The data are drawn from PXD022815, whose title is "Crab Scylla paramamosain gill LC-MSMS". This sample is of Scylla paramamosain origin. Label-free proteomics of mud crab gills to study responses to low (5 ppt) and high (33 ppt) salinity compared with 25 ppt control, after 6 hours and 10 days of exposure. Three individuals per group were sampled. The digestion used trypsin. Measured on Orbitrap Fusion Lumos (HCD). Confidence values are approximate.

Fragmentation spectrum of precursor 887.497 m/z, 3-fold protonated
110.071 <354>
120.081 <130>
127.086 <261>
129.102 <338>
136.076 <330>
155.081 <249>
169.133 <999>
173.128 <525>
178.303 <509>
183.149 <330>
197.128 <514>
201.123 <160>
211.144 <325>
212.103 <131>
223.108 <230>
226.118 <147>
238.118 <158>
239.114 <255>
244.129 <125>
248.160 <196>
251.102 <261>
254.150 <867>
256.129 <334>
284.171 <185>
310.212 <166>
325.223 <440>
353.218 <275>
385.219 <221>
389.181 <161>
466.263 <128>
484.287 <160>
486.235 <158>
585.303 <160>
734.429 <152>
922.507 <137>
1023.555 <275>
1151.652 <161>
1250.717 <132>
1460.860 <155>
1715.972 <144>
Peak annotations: H immonium at 110.071, y1-H2O at 129.102, Y immonium at 136.076, b2-H2O at 226.118, internal PGT-H2O at 238.118, b2 at 244.129, internal PVG at 254.150, internal PGT at 256.129, y2 at 284.171, internal PIV at 310.212, internal VPVG at 353.218, y3 at 385.219, internal PGTPI at 466.263, y4 at 484.287, y6 at 734.429, y8 at 922.507, y9 at 1023.555, y10 at 1151.652, y11 at 1250.717, y13 at 1460.860, y16 at 1715.972
Best candidate: [Carbamyl]-TVPVGVSYVPGTPIVKTSTHLVTHK
ID confidence: less likely